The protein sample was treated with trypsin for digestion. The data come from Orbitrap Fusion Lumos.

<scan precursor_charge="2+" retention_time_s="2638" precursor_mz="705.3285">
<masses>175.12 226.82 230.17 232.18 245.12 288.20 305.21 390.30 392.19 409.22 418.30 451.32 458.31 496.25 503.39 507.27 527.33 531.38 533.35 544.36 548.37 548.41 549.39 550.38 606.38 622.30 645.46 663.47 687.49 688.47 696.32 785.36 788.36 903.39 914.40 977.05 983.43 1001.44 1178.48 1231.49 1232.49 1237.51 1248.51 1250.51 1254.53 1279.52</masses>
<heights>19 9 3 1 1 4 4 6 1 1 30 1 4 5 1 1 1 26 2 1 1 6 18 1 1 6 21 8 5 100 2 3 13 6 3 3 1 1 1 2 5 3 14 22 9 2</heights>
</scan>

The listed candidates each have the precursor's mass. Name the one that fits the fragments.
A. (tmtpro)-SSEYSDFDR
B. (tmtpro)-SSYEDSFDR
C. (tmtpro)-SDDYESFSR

Best fit: C

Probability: 0.99
Fragment annotation: y1 175.12, y3 409.22, y4 496.25, y6 788.36, y7 903.39, b2 507.27, b3 622.30, b4 785.36, b5 914.40, b6 1001.44, y2-17 245.12, y3-17 392.19, b6-18 983.43, precursor-18(2+) 696.32, whole tag 305.21